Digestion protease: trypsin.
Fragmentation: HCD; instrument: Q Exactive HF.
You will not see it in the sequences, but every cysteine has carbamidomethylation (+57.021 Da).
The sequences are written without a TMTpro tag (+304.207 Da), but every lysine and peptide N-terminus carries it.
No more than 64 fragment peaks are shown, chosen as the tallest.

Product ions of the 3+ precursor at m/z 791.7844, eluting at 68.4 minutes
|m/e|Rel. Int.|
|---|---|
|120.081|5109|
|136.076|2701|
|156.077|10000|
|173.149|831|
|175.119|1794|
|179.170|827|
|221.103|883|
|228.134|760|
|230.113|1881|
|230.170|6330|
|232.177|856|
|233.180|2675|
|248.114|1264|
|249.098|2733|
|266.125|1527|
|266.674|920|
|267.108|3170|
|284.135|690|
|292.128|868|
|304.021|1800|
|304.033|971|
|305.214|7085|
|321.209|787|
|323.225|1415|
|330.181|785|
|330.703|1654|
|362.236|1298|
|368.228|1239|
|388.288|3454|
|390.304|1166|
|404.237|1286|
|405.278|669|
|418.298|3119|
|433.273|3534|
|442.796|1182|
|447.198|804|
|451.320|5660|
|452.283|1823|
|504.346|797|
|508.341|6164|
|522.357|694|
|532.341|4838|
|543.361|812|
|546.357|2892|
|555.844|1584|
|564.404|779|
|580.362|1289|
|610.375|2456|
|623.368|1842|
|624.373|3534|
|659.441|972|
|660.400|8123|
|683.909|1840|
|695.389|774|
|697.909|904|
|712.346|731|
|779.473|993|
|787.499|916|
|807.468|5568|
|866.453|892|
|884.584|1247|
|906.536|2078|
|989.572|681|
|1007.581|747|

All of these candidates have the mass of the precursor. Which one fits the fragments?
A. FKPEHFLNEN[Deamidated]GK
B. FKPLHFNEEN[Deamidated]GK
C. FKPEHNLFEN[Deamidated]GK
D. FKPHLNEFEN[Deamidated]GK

Best fit: A

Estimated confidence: 99%
Fragment annotation: y1+ (451.320) | y2+ (508.341) | y3+ (623.368) | y5+ (866.453) | b1+ (452.283) | b2+ (884.584) | b2++ (442.796) | b4++ (555.844) | b5++ (624.373) | b6++ (697.909) | imm. F (120.081) | intact tag (305.214)